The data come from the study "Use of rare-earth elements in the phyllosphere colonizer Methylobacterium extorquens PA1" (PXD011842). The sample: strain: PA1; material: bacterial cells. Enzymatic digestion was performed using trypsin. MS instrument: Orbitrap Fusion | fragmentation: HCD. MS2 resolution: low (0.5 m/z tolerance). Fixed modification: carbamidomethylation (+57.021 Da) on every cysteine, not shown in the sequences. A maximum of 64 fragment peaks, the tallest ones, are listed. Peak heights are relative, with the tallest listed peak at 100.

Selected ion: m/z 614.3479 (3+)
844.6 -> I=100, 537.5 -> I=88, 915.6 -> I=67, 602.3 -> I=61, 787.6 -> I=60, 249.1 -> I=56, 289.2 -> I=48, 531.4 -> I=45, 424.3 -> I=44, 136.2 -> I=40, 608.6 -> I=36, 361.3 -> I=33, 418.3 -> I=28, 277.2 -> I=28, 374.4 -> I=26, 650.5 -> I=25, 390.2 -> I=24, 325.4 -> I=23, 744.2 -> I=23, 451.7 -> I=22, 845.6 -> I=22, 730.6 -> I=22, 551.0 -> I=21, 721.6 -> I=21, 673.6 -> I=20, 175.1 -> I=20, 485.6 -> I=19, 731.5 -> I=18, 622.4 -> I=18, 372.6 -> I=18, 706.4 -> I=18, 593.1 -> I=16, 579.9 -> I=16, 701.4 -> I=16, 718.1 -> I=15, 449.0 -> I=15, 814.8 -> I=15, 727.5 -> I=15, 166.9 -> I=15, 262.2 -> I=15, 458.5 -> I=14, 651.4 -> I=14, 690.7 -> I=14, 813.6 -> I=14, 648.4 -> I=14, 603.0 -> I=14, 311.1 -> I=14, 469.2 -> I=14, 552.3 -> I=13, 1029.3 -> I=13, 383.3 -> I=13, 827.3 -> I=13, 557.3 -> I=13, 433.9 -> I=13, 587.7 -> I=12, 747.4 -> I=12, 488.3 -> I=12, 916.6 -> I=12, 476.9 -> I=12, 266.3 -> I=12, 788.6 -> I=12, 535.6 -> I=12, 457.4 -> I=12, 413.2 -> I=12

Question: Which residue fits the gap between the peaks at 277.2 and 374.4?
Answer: A gap of 97.2 fits proline (P), residue mass 97.1.

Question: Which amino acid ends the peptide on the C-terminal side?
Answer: R, that is, arginine.

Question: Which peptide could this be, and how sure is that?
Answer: LYPAALALIAGGGAALEGGR, 99%

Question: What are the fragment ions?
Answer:
175.1: y1
289.2: y3
418.3: y4
531.4: y5
602.3: y6
673.6: y7
730.6: y8
787.6: y9
844.6: y10
915.6: y11
458.5: y11^2+
277.2: b2
374.4: b3
813.6: b8
249.1: a2
608.6: precursor-H2O^3+
136.2: immonium Y
788.6: y9 M+1
845.6: y10 M+1
916.6: y11 M+1